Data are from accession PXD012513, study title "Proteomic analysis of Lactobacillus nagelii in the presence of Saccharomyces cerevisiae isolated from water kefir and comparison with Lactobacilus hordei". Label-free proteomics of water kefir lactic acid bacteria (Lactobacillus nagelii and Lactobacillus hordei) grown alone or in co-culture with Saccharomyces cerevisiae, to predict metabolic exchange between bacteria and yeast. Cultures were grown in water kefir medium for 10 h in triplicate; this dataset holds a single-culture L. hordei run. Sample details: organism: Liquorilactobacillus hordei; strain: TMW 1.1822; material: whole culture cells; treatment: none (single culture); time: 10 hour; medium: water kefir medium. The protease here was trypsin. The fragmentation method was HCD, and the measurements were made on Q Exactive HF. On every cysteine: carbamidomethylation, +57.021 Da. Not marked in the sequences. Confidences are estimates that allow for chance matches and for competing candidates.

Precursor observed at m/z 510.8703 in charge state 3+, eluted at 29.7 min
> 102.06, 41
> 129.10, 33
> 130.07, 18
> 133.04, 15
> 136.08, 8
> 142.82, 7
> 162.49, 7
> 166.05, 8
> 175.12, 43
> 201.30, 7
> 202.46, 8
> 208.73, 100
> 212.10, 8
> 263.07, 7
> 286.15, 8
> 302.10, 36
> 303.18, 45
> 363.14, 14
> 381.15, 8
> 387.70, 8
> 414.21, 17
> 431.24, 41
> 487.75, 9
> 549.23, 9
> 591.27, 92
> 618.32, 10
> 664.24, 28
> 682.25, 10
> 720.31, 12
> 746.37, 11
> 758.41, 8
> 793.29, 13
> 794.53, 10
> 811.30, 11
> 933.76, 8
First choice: ENHWDEECQQR (firm)
Modifications: only the fixed ones
Theoretical neutral mass: 1529.5954 Da
Error: -4.1 ppm
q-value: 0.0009
Source protein: DUF1722 domain-containing protein (BSQ49_09100, A0A3Q8CME1)
Position in protein: 32-42
Protein's organism: Liquorilactobacillus hordei
Assigned peaks: a1 = 102.06; imm(C(cam)) = 133.04; y1 = 175.12; y2-17 = 286.15; y2 = 303.18; b3-18 = 363.14; b3 = 381.15; y3-17 = 414.21; y3 = 431.24; b4-18 = 549.23; y4 = 591.27; b5-18 = 664.24; b5 = 682.25; y5 = 720.31; b6-18 = 793.29; b6 = 811.30